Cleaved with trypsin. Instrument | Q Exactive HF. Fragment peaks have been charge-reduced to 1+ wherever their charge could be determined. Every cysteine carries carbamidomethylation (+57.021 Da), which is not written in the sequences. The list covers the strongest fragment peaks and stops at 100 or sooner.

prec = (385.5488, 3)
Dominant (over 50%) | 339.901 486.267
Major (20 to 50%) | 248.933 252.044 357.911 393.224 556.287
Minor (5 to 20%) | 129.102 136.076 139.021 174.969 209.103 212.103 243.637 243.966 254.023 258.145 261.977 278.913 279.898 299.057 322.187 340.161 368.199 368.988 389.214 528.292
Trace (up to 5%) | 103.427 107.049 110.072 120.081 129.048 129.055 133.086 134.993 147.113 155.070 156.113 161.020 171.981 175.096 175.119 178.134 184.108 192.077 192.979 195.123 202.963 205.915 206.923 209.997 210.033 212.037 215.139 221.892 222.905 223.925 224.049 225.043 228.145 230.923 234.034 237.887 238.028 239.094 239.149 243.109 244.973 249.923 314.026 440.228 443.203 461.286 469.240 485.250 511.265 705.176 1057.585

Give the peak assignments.
110.072 -> immonium H | 129.102 -> y1-H2O | 136.076 -> immonium Y | 147.113 -> y1 | 209.103 -> b2 | 243.637 -> y4++ | 258.145 -> y2-NH3 | 322.187 -> b3 | 340.161 -> internal-PNQ | 389.214 -> y3 | 393.224 -> b4 | 469.240 -> y4-NH3 | 485.250 -> internal-HLAY | 486.267 -> y4 | 528.292 -> a5 | 556.287 -> b5

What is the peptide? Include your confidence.
1. AHLAYIPNQK - almost certain